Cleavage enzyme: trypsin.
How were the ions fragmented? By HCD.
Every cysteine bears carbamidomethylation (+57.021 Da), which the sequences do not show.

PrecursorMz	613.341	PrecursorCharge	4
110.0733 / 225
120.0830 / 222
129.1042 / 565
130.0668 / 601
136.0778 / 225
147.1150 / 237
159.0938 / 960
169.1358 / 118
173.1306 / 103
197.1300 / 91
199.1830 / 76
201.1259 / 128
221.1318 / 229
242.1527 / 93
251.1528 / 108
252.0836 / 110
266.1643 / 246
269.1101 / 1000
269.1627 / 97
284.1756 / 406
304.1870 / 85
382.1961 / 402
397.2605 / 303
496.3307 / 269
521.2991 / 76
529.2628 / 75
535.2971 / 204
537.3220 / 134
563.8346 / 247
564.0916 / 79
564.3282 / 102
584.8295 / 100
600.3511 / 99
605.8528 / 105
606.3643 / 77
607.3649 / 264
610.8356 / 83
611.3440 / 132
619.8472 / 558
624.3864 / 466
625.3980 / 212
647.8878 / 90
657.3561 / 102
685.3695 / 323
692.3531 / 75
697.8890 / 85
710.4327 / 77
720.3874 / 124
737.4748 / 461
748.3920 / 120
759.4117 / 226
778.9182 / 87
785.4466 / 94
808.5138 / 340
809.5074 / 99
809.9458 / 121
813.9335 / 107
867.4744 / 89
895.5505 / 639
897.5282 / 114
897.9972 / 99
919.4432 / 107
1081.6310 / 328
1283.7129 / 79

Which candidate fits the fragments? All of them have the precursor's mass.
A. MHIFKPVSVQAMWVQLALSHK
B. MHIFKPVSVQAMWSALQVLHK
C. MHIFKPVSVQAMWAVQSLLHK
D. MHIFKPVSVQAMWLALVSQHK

Best fit: B
Series b and y, matched ions: 12 for A, 16 for B, 13 for C and 11 for D.

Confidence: secure
Interpreted peaks:
immonium H	110.0733
immonium F	120.0830
y1-H2O	129.1042
y1	147.1150
immonium W	159.0938
internal PV-CO	169.1358
internal PV	197.1300
internal LQ	242.1527
internal HI	251.1528
y2-H2O	266.1643
b2	269.1101
y2	284.1756
y5-NH3^2	304.1870
b3	382.1961
y3	397.2605
y4	496.3307
b4	529.2628
y5-NH3	607.3649
b11-H2O^2	610.8356
b11^2	619.8472
y5	624.3864
b5	657.3561
b12^2	685.3695
y6	737.4748
y7	808.5138
y8	895.5505
y9	1081.6310
y11	1283.7129